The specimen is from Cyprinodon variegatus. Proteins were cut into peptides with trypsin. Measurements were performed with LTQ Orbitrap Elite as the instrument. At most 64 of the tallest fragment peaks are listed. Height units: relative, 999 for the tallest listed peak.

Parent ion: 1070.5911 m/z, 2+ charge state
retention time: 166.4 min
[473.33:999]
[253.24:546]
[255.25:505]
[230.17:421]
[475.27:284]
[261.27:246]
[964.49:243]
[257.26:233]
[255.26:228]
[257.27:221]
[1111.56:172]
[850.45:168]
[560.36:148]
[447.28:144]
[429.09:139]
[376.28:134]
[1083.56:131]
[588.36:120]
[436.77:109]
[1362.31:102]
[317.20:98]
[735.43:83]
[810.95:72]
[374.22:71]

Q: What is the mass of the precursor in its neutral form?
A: Multiplying (m/z − 1.00728) by 2 gives a neutral mass of 2139.168 Da.

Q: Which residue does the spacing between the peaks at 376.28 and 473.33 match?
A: Gap of 97.05 observed, consistent with residue mass 97.05 for proline (P).

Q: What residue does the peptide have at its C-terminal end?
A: Residue: lysine (K).

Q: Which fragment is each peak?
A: y1 +K(tmt) 376.28 | y2 +P 473.33 | b1 +(tmt)-S 317.20 | b2 +G 374.22 | b3 +T 475.27 | b4 +I 588.36 | b5 +F 735.43 | b6 +D 850.45 | b7 +N 964.49 | b8 +F 1111.56 | a3 447.28 | a4 560.36 | a8 1083.56 | tag ion 230.17

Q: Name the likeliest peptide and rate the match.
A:
- (tmt)-SGTIFDNFLITNDPK(tmt) - 99%

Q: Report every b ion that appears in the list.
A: b1, b2, b3, b4, b5, b6, b7 and b8.

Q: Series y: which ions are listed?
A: y1 and y2.